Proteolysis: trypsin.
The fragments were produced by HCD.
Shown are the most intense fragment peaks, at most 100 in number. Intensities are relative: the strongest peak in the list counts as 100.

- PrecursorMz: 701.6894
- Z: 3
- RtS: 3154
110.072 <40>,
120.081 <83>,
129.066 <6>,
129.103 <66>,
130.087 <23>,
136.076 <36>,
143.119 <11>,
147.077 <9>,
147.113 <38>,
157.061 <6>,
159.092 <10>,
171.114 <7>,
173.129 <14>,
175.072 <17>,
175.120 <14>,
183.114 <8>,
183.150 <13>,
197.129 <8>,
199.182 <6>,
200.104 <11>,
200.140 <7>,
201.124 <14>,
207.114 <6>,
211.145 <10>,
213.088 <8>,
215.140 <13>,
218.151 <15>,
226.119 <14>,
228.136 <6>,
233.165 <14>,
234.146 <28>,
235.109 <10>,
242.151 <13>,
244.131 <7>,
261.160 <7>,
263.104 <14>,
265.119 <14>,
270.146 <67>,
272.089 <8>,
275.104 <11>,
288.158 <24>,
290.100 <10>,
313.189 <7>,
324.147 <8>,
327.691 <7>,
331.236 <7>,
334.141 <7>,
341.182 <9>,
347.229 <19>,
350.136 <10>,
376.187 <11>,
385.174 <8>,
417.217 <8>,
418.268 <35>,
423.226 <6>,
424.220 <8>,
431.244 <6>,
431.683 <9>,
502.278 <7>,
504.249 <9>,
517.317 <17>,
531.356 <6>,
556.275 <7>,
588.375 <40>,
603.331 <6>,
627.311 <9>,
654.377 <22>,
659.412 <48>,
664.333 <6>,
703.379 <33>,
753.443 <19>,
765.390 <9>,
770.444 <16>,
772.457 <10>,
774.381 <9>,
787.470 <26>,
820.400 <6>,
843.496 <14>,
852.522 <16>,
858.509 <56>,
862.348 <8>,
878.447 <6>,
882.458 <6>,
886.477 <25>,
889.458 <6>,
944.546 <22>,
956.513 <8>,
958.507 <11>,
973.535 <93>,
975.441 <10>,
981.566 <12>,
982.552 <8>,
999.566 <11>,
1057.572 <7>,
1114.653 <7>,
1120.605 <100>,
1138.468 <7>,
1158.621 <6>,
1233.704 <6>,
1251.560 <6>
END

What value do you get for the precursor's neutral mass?
That works out to 2102.046 Da: (m/z − 1.00728) × 3.

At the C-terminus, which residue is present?
Lysine, i.e. K.

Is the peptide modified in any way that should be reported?
The answer is no.

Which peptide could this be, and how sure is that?
1. LPDKYENDFEVVHWLAK - 0.99

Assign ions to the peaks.
y1 +K	147.113
y2 +A	218.151
y3 +L	331.236
y4 +W	517.317
y5 +H	654.377
y5++	327.691
y6 +V	753.443
y7 +V	852.522
y8 +E	981.566
y14++	889.458
b2 +LP	211.145
b8	975.441
b10 +FE	1251.560
y1-H2O	129.103
y1-NH3	130.087
y2-H2O	200.140
y2-NH3	201.124
a2	183.150
internal PDK	341.182
internal FEV	376.187
internal PDKY	504.249
imm. H	110.072
imm. F	120.081
imm. Y	136.076
imm. W	159.092

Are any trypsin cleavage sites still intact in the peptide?
The count is 1, after K4.

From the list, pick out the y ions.
y1, y2, y3, y4, y5, y6, y7, y8 and y14.